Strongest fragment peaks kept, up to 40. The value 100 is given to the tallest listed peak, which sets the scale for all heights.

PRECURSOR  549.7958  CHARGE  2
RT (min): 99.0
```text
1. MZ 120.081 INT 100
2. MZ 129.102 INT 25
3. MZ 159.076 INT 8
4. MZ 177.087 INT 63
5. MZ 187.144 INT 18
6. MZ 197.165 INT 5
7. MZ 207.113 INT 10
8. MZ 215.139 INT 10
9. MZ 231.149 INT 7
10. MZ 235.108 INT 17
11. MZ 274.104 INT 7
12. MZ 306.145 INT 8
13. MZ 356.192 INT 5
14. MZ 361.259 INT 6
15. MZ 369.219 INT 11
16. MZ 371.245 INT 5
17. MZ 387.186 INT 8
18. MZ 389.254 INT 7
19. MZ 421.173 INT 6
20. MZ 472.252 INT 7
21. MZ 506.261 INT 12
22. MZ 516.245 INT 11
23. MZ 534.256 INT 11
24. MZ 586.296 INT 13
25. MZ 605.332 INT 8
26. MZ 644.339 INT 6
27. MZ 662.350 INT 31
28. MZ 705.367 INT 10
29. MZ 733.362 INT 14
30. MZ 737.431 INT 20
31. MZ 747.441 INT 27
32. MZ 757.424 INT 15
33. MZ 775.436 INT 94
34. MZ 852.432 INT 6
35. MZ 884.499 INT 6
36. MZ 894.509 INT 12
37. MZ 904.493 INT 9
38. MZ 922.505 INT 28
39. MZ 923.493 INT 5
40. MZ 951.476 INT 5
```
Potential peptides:
1. KLFSEGLFSA [very high, 99%]
Modifications: none
Formula: C52H79N11O15
Calculated mass: 1097.5757 Da
Precursor error: +1.2 ppm
Cleavages seen: 5 of 9
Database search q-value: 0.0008
Taxon: Homo sapiens
Observed mass: 1097.577 Da
Order not fixed by the main ion series: K1-F3, S4-E5, S9-A10
Ion assignments:
  120.081 imm. F
  775.436 b7
  177.087 y2
  662.350 b6
  922.505 b8
  747.441 a7
  235.108 internal FS
  757.424 b7-18
  894.509 a8
  207.113 internal FS-28
  904.493 b8-18
  306.145 y3-18
  159.076 y2-18
  605.332 b5
  387.186 internal SEGL
  389.254 b3
  274.104 internal SEG
  421.173 internal FSEG
  361.259 a3
  644.339 b6-18
  371.245 b3-18

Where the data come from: Taxonomy: Homo sapiens. A protease was not used on the sample before the peptides were measured. The experiment used Orbitrap Fusion as its mass spectrometer.